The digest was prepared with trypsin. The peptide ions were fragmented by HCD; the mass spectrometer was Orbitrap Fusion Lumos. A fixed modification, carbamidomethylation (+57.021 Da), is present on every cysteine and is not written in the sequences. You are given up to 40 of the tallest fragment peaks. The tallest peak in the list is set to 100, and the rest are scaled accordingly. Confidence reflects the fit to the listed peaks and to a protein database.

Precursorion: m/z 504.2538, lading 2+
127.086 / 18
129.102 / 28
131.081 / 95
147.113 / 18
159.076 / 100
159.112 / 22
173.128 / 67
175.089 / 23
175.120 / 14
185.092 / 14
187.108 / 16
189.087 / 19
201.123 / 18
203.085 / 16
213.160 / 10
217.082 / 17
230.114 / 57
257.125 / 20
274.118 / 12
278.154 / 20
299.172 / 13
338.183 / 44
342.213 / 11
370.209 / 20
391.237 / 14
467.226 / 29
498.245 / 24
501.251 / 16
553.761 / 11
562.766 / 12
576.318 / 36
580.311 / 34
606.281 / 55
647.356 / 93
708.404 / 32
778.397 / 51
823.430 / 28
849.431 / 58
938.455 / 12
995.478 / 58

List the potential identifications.
  SAAMAANLMK | 0.99

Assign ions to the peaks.
y1+ 147.11; y2+ 278.15; y3+ 391.24; y5+ 576.32; y6+ 647.36; y7+ 778.40; y8+ 849.43; b2+ 159.08; b3+ 230.11; y1-H2O+ 129.10; a2+ 131.08; int AM-CO 175.09; int AM 203.09; int AAN 257.13; int ANL 299.17; int AANL 370.21
Likely co-fragmented peptide: VSISEGDDKIEYR (3+), giving y1+ 175.12; b2+ 187.11; y2+ 338.18; y3+ 467.23; y4+ 580.31; y5+ 708.40; y6+ 823.43; y7+ 938.46; y8+ 995.48